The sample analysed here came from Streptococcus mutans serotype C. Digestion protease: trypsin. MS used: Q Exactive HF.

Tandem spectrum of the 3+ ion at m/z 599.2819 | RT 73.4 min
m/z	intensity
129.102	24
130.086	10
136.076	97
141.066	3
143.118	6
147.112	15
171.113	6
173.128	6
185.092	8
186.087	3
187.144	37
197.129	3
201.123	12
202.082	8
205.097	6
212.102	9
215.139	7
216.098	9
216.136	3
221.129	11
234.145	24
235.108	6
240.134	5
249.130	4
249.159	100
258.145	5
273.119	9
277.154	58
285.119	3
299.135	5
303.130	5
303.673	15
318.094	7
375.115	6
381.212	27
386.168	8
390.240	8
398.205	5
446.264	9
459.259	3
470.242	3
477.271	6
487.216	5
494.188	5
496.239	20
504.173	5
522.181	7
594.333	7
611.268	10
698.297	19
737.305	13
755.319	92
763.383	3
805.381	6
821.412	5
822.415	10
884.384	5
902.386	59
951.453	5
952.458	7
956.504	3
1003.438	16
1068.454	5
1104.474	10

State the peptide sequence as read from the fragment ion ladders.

The precursor m/z of 599.2819 at charge 3+ translates to a neutral mass of 1794.824 Da.

We read the y series from the C-terminus, starting from water plus a proton (19.018):
y1 147.112: +128.094 = K
y2 234.145: +87.033 = S
y3 381.212: +147.067 = F
y4 496.239: +115.027 = D
y5 611.268: +115.029 = D
y6 698.297: +87.029 = S
y7 755.319: +57.022 = G
y8 902.386: +147.067 = F
y9 1003.438: +101.052 = T
y10 1104.474: +101.036 = T
Last y ion to MH+: 691.36 = an unassigned stretch

With a proton (1.007) as the starting point, the b ladder from the N-terminus reads:
b2 277.154: +276.147 = a gap that may be L/I + Y (this step gives no order)
b3 390.240: +113.086 = L/I
b4 477.271: +87.031 = S

Joining the ladders at b 477.271 and y 1104.474: 215.09 = a gap that may be N + T, or Q + S (this step gives no order)

Reading, N- to C-terminus: (276.147 Da)LS(215.09 Da)TTFGSDDFSK (unresolved stretches are given as masses). I and L are not distinguished.

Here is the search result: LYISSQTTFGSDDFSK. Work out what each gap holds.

LY weighs 276.147, for the gap of 276.147.
SQ weighs 215.091, for the gap of 215.09.
Total: 1794.831 Da calculated, 1794.824 Da from the precursor.

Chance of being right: 0.99
Fragment ions: y1-H2O = 129.102; y1-NH3 = 130.086; imm Y = 136.076; y1 = 147.112; IS-CO internal = 173.128; IS internal = 201.123; FG internal = 205.097; SQ internal = 216.098; y2-H2O = 216.136; y2 = 234.145; FS internal = 235.108; a2 = 249.159; b2 = 277.154; SSQ-H2O internal = 285.119; SSQ internal = 303.130; SDD internal = 318.094; GSDD internal = 375.115; y3 = 381.212; b3 = 390.240; b4-H2O = 459.259; b4 = 477.271; y4 = 496.239; y5 = 611.268; y6 = 698.297; y7-H2O = 737.305; y7 = 755.319; y8-H2O = 884.384; y8 = 902.386; y9 = 1003.438; y10 = 1104.474